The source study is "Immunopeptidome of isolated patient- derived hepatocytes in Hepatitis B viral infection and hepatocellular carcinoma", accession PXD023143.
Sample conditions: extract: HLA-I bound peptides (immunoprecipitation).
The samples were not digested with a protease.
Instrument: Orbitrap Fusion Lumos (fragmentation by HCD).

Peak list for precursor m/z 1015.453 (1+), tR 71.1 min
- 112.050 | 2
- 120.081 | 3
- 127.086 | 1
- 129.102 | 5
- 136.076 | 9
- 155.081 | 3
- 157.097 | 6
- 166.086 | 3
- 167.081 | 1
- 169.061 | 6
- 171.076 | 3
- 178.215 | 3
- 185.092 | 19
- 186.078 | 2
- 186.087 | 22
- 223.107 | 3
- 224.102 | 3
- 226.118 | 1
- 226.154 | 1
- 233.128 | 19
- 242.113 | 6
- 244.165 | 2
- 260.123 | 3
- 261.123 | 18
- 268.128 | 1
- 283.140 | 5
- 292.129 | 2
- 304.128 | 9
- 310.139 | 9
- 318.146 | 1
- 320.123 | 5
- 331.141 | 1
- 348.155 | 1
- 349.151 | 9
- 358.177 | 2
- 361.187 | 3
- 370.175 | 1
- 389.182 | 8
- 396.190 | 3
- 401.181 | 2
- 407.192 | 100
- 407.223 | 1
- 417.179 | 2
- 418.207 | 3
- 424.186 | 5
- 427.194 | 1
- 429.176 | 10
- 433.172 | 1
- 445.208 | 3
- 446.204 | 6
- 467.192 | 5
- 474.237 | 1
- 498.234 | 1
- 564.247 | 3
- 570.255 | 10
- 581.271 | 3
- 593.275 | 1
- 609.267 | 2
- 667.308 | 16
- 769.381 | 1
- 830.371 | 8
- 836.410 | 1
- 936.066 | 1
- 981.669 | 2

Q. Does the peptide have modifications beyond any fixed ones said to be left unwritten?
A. No, nothing to report.

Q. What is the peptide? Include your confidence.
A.
  GQYPYPSGF (prob. 99%)

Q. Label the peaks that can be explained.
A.
166.086 → y1
223.107 → y2
310.139 → y3
407.192 → y4
570.255 → y5
667.308 → y6
830.371 → y7
186.087 → b2
349.151 → b3
446.204 → b4
609.267 → b5
292.129 → y3-H2O
389.182 → y4-H2O
429.176 → b4-NH3
418.207 → a4
581.271 → a5
157.097 → int(PS-CO)
167.081 → int(PS-H2O)
185.092 → int(PS)
224.102 → int(PSG-H2O)
233.128 → int(YP-CO)
242.113 → int(PSG)
261.123 → int(YP)
348.155 → int(YPS)
358.177 → int(PYP)
424.186 → int(YPY)
445.208 → int(PYPS)
120.081 → imm(F)
136.076 → imm(Y)